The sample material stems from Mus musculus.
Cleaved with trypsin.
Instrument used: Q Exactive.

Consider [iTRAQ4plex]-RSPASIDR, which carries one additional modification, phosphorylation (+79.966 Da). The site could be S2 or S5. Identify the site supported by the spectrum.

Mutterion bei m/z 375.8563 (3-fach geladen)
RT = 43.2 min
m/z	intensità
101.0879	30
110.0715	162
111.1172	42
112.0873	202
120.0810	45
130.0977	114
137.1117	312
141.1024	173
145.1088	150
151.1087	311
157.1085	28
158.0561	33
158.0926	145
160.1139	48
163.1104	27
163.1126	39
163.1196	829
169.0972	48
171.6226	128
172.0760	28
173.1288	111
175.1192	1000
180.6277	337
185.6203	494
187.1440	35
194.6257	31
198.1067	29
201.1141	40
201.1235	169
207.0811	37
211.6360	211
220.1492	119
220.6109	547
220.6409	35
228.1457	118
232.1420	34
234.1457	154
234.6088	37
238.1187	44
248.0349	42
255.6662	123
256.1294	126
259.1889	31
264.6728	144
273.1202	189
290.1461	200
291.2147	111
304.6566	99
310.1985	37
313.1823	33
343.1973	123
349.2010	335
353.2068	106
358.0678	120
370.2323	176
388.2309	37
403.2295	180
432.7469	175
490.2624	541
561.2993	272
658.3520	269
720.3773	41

[iTRAQ4plex]-RS[Phospho]PASIDR, modified at S2. Agreement with y4 at 490.2624, y5 at 561.2993 and y6 at 658.3520 is found for S2 but not for S5.

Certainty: 99%
Peak identities: 112.09 -> Imm-R-17 | 141.10 -> PA-28 internal | 145.11 -> whole tag | 151.11 -> b1^2 | 157.11 -> y1-18 | 158.09 -> y1-17 | 169.10 -> PA internal | 173.13 -> SI-28 internal | 175.12 -> y1 | 185.62 -> b2-98^2 | 201.12 -> SI internal | 234.15 -> b3-98^2 | 234.61 -> b2^2 | 238.12 -> PAS-18 internal | 256.13 -> PAS internal | 273.12 -> y2-17 | 290.15 -> y2 | 313.18 -> b5-98^2 | 343.20 -> precursor-98^3 | 370.23 -> b2-98 | 403.23 -> y3 | 490.26 -> y4 | 561.30 -> y5 | 658.35 -> y6